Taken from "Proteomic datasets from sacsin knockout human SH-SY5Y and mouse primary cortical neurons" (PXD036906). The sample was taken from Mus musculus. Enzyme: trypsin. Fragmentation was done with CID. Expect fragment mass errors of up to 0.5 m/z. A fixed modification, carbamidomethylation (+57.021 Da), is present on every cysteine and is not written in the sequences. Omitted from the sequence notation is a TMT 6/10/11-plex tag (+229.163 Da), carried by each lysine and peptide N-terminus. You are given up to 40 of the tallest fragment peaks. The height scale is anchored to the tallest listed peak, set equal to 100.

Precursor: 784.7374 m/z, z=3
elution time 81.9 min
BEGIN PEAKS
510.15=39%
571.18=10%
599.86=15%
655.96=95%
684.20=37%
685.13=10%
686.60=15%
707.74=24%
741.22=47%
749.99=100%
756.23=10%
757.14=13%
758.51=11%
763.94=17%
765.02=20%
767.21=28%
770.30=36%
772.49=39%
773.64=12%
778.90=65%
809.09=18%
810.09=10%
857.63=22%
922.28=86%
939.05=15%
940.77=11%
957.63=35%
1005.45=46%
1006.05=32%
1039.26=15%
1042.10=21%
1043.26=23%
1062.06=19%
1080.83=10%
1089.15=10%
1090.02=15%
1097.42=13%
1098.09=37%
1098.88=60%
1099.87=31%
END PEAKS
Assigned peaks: y4 at 510.15 | y7 +AVE at 809.09 | y11++ at 655.96 | y19++ at 1005.45 | b6 at 756.23 | b10++ at 599.86 | b12++ +SE at 707.74 | b13++ +E at 772.49 | b15++ +AV at 857.63 | b16++ +E at 922.28 | b17++ +A at 957.63 | b18++ +Y at 1039.26 | parent-H2O+++ at 778.90 | y7 isotope at 810.09
Suggested sequence: LGATLANGDRSEEAVEAYTR (99%)
PTMs: only the fixed ones
Mass error: -0.7 ppm
Share of listed intensity explained: 44%
Backbone bonds with an ion: 10 of 19
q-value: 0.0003
Protein: PEX5-related protein (Pex5l, Q8C437)
Location: 455-474
Taxon: Mus musculus
Observed mass: 2351.190 Da